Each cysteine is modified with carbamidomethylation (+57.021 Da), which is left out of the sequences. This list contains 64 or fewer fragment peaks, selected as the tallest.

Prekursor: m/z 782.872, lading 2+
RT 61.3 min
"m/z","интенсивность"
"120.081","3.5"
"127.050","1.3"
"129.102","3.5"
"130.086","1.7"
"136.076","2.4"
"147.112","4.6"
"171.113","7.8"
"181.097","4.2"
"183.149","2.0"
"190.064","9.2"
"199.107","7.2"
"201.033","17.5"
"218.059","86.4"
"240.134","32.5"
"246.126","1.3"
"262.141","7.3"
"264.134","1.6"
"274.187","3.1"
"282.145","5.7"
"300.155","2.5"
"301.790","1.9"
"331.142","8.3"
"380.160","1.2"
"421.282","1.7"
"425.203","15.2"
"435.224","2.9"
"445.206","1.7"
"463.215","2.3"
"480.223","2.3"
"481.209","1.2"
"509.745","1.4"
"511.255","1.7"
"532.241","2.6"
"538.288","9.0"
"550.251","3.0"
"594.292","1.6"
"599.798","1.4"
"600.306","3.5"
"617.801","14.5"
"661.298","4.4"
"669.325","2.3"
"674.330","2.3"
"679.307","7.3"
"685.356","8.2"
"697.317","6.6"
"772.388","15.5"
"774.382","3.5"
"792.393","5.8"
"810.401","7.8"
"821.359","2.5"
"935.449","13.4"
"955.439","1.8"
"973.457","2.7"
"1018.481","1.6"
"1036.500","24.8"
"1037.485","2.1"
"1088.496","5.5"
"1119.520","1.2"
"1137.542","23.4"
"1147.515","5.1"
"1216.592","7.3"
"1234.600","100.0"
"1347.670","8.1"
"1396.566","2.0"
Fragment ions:
147.112  y1 +K
262.141  y2 +D
425.203  y3 +Y
538.288  y4 +I
685.356  y5 +F
772.388  y6 +S
935.449  y7 +Y
1036.500  y8 +T
1137.542  y9 +T
1234.600  y10 +P
617.801  y10++
1347.670  y11 +L
218.059  b2 +GC
331.142  b3 +L
129.102  y1-H2O
130.086  y1-NH3
1018.481  y8-H2O
509.745  y8-H2O++
1119.520  y9-H2O
1216.592  y10-H2O
190.064  a2
171.113  internal PT-CO
181.097  internal PT-H2O
199.107  internal PT
282.145  internal PTT-H2O
300.155  internal PTT
463.215  internal PTTY
511.255  internal YSFI
550.251  internal PTTYS
697.317  internal PTTYSF
120.081  imm F
136.076  imm Y
Match: GCLPTTYSFIYDK
Estimated confidence: near certain
Modified residues: only the fixed ones; Formula: C72H105N15O22S; Calculated mass: 1563.7279 Da; Bond coverage: 11 of 12; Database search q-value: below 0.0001; From protein: FAD dependent oxidoreductase domain-containing protein (SMACR_00713, A0A8S8ZWU7); Order not fixed by the main ion series: G1-C2

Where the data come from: Species: Sordaria macrospora. Recorded for this sample: strain: R19027 (wild type); genotype: wild type; genome: PRJNA391581; material: mycelium; time: 7 days; medium: BMM liquid medium; method: trypsin digestion, pH 8. Cleavage enzyme: trypsin.